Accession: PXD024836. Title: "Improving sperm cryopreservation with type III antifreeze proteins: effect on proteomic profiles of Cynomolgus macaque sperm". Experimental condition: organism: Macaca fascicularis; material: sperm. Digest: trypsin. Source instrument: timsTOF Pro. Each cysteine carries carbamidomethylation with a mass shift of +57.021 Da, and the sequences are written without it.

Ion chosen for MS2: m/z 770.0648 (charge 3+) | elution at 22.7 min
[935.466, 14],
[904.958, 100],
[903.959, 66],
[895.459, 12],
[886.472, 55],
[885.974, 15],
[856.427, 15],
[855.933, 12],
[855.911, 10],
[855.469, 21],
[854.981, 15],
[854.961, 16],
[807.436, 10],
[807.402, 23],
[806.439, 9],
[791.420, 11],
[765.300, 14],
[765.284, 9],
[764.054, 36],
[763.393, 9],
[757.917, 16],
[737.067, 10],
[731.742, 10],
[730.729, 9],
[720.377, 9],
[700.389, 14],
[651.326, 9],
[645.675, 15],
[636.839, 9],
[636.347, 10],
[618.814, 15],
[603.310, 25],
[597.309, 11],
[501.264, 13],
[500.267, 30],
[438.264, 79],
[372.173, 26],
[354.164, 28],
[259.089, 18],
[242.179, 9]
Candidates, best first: no reliable match